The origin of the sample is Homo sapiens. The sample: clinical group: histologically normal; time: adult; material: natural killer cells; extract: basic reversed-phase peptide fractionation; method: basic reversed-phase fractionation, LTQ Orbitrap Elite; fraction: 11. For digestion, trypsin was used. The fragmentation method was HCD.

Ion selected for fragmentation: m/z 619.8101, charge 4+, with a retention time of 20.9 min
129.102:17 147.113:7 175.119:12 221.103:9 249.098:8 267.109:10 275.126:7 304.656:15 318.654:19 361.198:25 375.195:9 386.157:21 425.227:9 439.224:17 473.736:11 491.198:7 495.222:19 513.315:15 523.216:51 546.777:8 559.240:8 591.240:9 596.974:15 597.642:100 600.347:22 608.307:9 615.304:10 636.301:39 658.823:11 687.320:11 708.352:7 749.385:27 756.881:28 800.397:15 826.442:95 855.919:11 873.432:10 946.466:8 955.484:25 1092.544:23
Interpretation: [Gln->pyro-Glu]-QHHHLLQSPVSHHEPESPQLR - 0.99
Theoretical neutral mass: 2475.2156 Da
Mass error: -1.7 ppm
Peak labels:
- 175.119: y_1+
- 221.103: a_2+
- 249.098: b_2+
- 267.109: internal HE
- 275.126: internal HH
- 318.654: b_5++
- 375.195: b_6++
- 386.157: b_3+
- 439.224: b_7++
- 473.736: b_8-H2O++
- 491.198: internal SHHE
- 495.222: a_4+
- 513.315: y_4+
- 523.216: b_4+
- 546.777: y_9++
- 600.347: y_5+
- 608.307: a_5+
- 615.304: y_10++
- 636.301: b_5+
- 658.823: y_11++
- 687.320: internal PVSHHE
- 708.352: y_12++
- 749.385: b_6+
- 756.881: y_13++
- 800.397: y_14++
- 826.442: y_7+
- 855.919: y_15-NH3++
- 946.466: b_8-H2O+
- 955.484: y_8+
- 1092.544: y_9+